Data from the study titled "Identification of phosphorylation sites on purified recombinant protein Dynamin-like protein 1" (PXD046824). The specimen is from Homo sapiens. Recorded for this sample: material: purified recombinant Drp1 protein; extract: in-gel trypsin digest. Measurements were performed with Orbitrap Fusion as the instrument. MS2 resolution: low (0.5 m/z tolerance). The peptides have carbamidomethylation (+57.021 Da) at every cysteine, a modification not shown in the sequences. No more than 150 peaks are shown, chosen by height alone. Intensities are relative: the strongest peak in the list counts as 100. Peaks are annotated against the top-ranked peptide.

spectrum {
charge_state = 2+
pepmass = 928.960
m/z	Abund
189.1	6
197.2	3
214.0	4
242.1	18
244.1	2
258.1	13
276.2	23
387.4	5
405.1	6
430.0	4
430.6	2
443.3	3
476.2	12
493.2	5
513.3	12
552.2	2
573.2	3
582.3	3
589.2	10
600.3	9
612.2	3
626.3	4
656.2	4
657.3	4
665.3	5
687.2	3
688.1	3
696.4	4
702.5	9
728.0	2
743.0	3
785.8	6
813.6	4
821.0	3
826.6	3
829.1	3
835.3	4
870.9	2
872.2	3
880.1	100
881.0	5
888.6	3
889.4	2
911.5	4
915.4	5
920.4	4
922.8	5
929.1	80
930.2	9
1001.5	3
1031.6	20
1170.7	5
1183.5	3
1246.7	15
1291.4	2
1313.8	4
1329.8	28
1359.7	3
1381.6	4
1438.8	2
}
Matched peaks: 276.2 -> y2, 405.1 -> y3, 476.2 -> y4, 589.2 -> y5, 702.5 -> y6, 1031.6 -> y9, 1246.7 -> y11, 189.1 -> b2, 1381.6 -> b12, 258.1 -> y2-H2O, 387.4 -> y3-H2O, 813.6 -> y7-H2O, 1329.8 -> y12-H3PO4, 513.3 -> b5-H3PO4, 600.3 -> b6-H3PO4, 1170.7 -> b11-H3PO4, 880.1 -> precursor-H3PO4++
Leading candidate: GMLKT(ph)SKAEELLAEEK 85%; GMLKTS(ph)KAEELLAEEK 15%
Positional isomers that this scan does not fully resolve.
Formula: C76H134N19O30PS
Explained intensity: 54%
Bonds covered: 8 of 15